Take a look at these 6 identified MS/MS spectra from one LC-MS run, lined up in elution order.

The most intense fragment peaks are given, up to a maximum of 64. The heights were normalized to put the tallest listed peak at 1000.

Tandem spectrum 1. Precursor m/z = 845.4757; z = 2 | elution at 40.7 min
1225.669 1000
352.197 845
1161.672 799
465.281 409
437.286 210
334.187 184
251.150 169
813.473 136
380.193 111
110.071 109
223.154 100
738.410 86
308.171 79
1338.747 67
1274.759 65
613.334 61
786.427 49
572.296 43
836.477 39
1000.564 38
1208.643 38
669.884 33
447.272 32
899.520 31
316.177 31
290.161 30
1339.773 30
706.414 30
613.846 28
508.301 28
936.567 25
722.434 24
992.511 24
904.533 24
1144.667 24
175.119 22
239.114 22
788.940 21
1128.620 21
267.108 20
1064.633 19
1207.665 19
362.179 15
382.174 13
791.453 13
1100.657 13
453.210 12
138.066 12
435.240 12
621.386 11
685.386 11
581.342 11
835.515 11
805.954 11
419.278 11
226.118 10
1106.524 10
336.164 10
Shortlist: {"LTHLPQTLTIHLM(+15.99)R": "99%"}
What each peak is: 110.071 (imm(H)), 175.119 (y1), 223.154 (int(HL-CO)), 226.118 (int(PQ)), 239.114 (int(TH)), 251.150 (int(HL)), 334.187 (b3-H2O), 352.197 (b3), 435.240 (y3), 437.286 (a4), 447.272 (b4-H2O), 465.281 (b4), 508.301 (y4-CH4SO), 572.296 (y4), 581.342 (y10-CH4SO²⁺), 613.334 (y10²⁺), 621.386 (y5-CH4SO), 669.884 (y11²⁺), 685.386 (y5), 706.414 (y12-CH4SO²⁺), 722.434 (y6-CH4SO), 738.410 (y12²⁺), 786.427 (y6), 788.940 (y13²⁺), 791.453 (b7), 813.473 (precursor-CH4SO²⁺), 835.515 (y7-CH4SO), 836.477 (precursor-H2O²⁺), 899.520 (y7), 904.533 (b8), 936.567 (y8-CH4SO), 1000.564 (y8), 1100.657 (b10-H2O), 1128.620 (y9), 1161.672 (y10-CH4SO), 1207.665 (y10-H2O), 1208.643 (y10-NH3), 1225.669 (y10), 1274.759 (y11-CH4SO), 1338.747 (y11)

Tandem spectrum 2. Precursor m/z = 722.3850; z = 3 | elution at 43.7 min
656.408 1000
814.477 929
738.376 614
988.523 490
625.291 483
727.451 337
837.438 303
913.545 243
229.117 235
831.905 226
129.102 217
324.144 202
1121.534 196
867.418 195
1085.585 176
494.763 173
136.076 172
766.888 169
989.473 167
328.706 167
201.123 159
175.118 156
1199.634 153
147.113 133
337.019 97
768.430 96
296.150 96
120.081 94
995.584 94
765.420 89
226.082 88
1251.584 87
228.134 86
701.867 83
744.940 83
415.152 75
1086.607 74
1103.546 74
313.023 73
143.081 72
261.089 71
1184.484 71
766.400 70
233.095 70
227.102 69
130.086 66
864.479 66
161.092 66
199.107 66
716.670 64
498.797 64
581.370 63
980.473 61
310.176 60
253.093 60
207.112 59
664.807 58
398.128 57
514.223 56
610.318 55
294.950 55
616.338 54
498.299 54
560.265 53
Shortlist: {"DHTSLALVQNGDVSAPSAILR selected as M+1": "90%"}
What each peak is: 175.118 (y1), 201.123 (int(SL)), 228.134 (int(VQ)), 253.093 (b2), 328.706 (y6²⁺), 560.265 (b11-NH3²⁺), 625.291 (b6), 656.408 (y6), 727.451 (y7), 738.376 (b7), 814.477 (y8), 837.438 (b8), 913.545 (y9), 1085.585 (y11), 1199.634 (y12), 1251.584 (b12)

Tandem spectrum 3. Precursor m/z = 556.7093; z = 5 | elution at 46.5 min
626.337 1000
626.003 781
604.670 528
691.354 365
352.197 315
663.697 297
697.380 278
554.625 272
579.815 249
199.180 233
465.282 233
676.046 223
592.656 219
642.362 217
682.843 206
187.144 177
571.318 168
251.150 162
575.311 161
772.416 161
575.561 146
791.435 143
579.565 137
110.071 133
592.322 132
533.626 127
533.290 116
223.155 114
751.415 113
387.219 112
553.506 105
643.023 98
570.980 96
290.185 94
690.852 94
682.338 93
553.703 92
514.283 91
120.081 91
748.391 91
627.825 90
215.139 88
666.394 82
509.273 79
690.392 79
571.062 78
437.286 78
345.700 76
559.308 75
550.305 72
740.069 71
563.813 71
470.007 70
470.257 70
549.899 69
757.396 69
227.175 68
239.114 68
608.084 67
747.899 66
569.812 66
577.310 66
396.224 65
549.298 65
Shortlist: {"LTHLPQTLTIHLM(+15.99)RFSIRNSQTR": "90%"}
What each peak is: 110.071 (imm(H)), 120.081 (imm(F)), 187.144 (a2), 215.139 (b2), 345.700 (b6²⁺), 352.197 (b3), 387.219 (b7-H2O²⁺), 396.224 (b7²⁺), 437.286 (a4), 465.282 (b4), 554.625 (y13³⁺), 592.322 (y14³⁺), 592.656 (y14³⁺ 13C), 626.003 (y15³⁺), 626.337 (y15³⁺ 13C), 663.697 (y16³⁺), 690.392 (b6), 697.380 (y17³⁺), 740.069 (y18³⁺), 772.416 (y19³⁺), 791.435 (b7)

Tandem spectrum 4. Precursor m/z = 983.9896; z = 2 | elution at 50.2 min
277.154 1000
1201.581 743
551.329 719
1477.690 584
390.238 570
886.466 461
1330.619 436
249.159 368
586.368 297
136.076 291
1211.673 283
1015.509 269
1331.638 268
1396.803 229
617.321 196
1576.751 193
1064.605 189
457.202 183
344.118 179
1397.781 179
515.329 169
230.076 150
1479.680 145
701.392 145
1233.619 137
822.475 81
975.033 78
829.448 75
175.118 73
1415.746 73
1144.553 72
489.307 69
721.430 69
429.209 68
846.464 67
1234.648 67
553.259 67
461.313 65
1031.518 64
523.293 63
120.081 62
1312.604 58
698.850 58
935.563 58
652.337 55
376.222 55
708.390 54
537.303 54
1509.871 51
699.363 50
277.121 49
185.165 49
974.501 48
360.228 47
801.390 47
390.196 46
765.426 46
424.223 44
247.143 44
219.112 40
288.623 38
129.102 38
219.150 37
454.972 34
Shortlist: {"LYIVFEGEEGQDAGGLLR selected as M+1": "90%"}
What each peak is: 120.081 (imm(F)), 136.076 (imm(Y)), 175.118 (y1), 219.150 (int(VF-CO)), 247.143 (int(VF)), 249.159 (a2), 277.154 (b2), 360.228 (int(IVF)), 376.222 (int(YIV)), 390.238 (b3), 461.313 (a4), 489.307 (b4), 515.329 (y5), 523.293 (int(YIVF)), 586.368 (y6), 701.392 (y7), 765.426 (b6), 829.448 (y8), 886.466 (y9), 974.501 (precursor-H2O²⁺), 1015.509 (y10), 1144.553 (y11), 1201.581 (y12), 1312.604 (y13-H2O), 1330.619 (y13), 1477.690 (y14), 1576.751 (y15)

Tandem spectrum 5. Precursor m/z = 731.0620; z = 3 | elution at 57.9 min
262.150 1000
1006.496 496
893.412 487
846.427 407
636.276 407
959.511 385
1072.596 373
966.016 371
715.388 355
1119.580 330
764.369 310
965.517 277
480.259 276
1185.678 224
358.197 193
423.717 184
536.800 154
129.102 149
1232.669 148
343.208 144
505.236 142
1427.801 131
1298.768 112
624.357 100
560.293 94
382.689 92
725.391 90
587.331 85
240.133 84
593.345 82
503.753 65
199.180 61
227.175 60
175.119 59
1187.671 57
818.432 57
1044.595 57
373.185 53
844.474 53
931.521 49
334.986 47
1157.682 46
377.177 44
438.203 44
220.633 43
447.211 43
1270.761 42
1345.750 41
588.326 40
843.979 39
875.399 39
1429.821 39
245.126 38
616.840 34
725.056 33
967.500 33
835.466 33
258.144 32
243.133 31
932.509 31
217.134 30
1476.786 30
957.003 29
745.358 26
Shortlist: {"RSVPFQMLLLLEKMQDSR": "99%"}
What each peak is: 175.119 (y1), 199.180 (int(LL-CO)), 220.633 (b4²⁺), 227.175 (int(LL)), 240.133 (int(EK-H2O)), 243.133 (int(LE)), 245.126 (y2-NH3), 258.144 (int(EK)), 262.150 (y2), 343.208 (b3), 358.197 (b6²⁺), 373.185 (int(PFQ)), 377.177 (y3), 382.689 (y6²⁺), 423.717 (b7²⁺), 438.203 (y7-H2O²⁺), 447.211 (y7²⁺), 480.259 (b8²⁺), 503.753 (y8²⁺), 505.236 (y4), 536.800 (b9²⁺), 560.293 (y9²⁺), 587.331 (b5), 593.345 (b10²⁺), 616.840 (y10²⁺), 636.276 (y5), 715.388 (b6), 725.056 (precursor-H2O³⁺), 725.391 (precursor-NH3³⁺), 764.369 (y6), 818.432 (a7), 835.466 (b14-NH3²⁺), 843.979 (b14²⁺), 844.474 (b14²⁺ 13C), 846.427 (b7), 875.399 (y7-H2O), 893.412 (y7), 931.521 (a8), 957.003 (b16-NH3²⁺), 959.511 (b8), 965.517 (b16²⁺), 966.016 (y16-NH3²⁺), 1006.496 (y8), 1044.595 (a9), 1072.596 (b9), 1119.580 (y9), 1157.682 (a10), 1185.678 (b10), 1232.669 (y10), 1270.761 (a11), 1298.768 (b11), 1345.750 (y11), 1427.801 (b12), 1476.786 (y12)

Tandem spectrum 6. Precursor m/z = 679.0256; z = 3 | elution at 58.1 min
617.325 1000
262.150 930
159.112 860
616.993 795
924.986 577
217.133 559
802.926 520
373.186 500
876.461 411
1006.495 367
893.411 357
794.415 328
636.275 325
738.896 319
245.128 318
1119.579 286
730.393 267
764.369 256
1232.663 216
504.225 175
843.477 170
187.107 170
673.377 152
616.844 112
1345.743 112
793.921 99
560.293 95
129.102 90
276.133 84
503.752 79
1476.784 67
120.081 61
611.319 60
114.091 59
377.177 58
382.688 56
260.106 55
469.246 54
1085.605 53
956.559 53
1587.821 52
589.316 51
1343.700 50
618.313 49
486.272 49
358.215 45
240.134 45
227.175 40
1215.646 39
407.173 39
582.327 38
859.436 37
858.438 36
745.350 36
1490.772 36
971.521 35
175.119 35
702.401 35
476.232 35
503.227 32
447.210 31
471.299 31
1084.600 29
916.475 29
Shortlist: {"SVPFQMLLLLEKMQDSR": "99%"}
What each peak is: 120.081 (imm(F)), 159.112 (a2), 175.119 (y1), 187.107 (b2), 217.133 (int(PF-CO)), 227.175 (int(LL)), 245.128 (int(PF)), 260.106 (int(QM)), 262.150 (y2), 276.133 (int(FQ)), 358.215 (int(MLL)), 373.186 (int(PFQ)), 377.177 (y3), 382.688 (y6²⁺), 407.173 (int(FQM)), 447.210 (y7²⁺), 471.299 (int(MLLL)), 486.272 (int(QMLL)), 503.227 (int(KMQD)), 503.752 (y8²⁺), 504.225 (int(PFQM)), 560.293 (y9²⁺), 616.993 (y15³⁺), 617.325 (y15³⁺ 13C), 636.275 (y5), 673.377 (y11²⁺), 730.393 (int(PFQMLL)), 738.896 (y12²⁺), 764.369 (y6), 793.921 (y13-H2O²⁺), 794.415 (y13-NH3²⁺), 802.926 (y13²⁺), 876.461 (y14²⁺), 893.411 (y7), 916.475 (y15-NH3²⁺), 924.986 (y15²⁺), 1006.495 (y8), 1119.579 (y9), 1215.646 (y10-NH3), 1232.663 (y10), 1345.743 (y11), 1476.784 (y12), 1587.821 (y13-NH3)

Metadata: Taxonomy: Homo sapiens. Digest: trypsin. Fragmentation was done with HCD.